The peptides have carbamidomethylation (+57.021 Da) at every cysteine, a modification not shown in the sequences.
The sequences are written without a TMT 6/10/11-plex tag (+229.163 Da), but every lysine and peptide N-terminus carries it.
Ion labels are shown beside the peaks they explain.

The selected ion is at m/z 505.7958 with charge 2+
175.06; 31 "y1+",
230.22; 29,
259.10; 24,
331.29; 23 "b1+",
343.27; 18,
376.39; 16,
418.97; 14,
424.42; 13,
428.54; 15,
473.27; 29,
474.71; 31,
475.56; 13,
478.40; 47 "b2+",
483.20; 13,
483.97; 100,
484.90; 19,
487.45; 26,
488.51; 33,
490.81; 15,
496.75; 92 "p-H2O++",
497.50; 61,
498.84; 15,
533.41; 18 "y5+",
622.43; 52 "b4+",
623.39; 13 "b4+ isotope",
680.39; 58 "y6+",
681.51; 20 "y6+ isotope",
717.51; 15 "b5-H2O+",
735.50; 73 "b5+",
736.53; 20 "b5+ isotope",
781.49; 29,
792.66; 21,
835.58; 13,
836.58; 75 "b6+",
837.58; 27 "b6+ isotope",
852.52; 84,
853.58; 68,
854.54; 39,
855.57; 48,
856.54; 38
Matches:
  TFGSLTR: almost certain
Molecular formula: C42[13C]4H76N11[15N]O13
Error: +1.1 ppm
Bond coverage: 5 of 6
Precursor neutral mass: 1009.577 Da

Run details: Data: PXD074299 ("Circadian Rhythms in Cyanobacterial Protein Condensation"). Species sampled: Synechococcus elongatus PCC 7942 = FACHB-805. Proteolysis was carried out with trypsin. The measurements used Orbitrap Fusion Lumos as the mass spectrometer and CID for fragmentation. Low-resolution MS/MS; allow 0.5 m/z on fragment masses.